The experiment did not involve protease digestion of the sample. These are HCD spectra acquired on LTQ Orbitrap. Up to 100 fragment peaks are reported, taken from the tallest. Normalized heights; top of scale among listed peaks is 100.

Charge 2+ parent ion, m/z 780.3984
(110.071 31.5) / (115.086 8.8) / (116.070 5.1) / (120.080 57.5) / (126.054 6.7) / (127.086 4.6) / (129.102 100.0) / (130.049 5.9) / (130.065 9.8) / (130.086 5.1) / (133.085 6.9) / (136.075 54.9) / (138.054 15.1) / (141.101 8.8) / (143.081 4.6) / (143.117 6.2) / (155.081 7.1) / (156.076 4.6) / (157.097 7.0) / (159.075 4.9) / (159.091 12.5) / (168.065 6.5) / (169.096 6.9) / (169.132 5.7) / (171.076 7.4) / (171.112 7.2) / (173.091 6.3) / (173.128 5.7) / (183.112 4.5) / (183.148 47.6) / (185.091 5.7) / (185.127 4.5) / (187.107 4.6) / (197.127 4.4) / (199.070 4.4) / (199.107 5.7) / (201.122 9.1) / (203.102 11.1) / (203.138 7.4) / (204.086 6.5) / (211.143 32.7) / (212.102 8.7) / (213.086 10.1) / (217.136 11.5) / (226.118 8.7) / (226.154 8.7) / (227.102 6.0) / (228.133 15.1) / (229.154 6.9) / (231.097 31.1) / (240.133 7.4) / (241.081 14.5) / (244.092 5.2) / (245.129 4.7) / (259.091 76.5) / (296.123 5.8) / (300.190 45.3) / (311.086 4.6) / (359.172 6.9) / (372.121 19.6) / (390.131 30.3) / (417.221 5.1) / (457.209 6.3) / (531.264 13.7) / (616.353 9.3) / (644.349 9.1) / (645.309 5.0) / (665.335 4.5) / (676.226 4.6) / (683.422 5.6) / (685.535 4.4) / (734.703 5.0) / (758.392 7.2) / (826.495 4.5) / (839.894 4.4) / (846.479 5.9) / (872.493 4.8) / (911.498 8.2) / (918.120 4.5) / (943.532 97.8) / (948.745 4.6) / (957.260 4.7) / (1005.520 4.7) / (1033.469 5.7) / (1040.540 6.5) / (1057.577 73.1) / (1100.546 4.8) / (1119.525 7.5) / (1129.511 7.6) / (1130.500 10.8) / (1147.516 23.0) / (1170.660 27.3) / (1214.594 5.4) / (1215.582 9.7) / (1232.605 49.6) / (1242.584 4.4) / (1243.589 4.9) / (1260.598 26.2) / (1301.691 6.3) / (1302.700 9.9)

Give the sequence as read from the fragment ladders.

For the precursor at m/z 780.3984 in charge state 2+, the neutral mass is 1558.782 Da.

y series from the C-terminal end, starting value H2O + H+ (19.018):
y2 203.138: +184.120 = a gap consistent with A + L/I
y3 300.190: +97.052 = P
y? 683.422: +383.232 = a gap of unknown composition
y? 846.479: +163.057 = Y
y? 943.532: +97.053 = P
y? 1057.577: +114.045 = N
y? 1170.660: +113.083 = L/I
y? 1301.691: +131.031 = M
Intact peptide (MH+) less the final y ion: 258.10 = maybe E + E

b ladder (N-terminus first), start = proton (1.007):
b2 259.091: +258.084 = maybe E + E
b3 390.131: +131.040 = M
b? 1033.469: +643.338 = a gap of unknown composition
b? 1147.516: +114.047 = N
b? 1260.598: +113.082 = L/I
How far from the last b ion to MH+ minus water? 281.18 = a gap of unknown composition

Joining the ladders at b 1033.469 and y 683.422: 156.09 = R

So far the sequence reads <gap 258.084>MLNPYRNLP<gap 184.120>, with masses in place of the unread parts. Any L could be I.

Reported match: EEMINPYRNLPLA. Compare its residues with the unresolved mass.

258.084 Da is EE, whose residues add up to 258.085.
184.120 Da is LA, whose residues add up to 184.121.
The whole peptide comes to 1558.781 Da, against 1558.782 measured.

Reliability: 99%
Assigned peaks:
* 136.075 = Y immonium
* 183.148 = int(LP-CO)
* 185.127 = y2-H2O
* 203.138 = y2
* 211.143 = int(LP)
* 212.102 = int(NP)
* 217.136 = int(MI-CO)
* 228.133 = int(IN)
* 231.097 = a2
* 241.081 = b2-H2O
* 245.129 = int(MI)
* 259.091 = b2
* 300.190 = y3
* 359.172 = int(MIN)
* 372.121 = b3-H2O
* 390.131 = b3
* 417.221 = int(PYR)
* 531.264 = int(NPYR)
* 644.349 = int(PYRNL)
* 683.422 = y6
* 846.479 = y7
* 943.532 = y8
* 1033.469 = b8
* 1040.540 = y9-NH3
* 1057.577 = y9
* 1119.525 = a9
* 1129.511 = b9-H2O
* 1147.516 = b9
* 1170.660 = y10
* 1232.605 = a10
* 1242.584 = b10-H2O
* 1243.589 = b10-H2O isotope
* 1260.598 = b10
* 1301.691 = y11
* 1302.700 = y11 isotope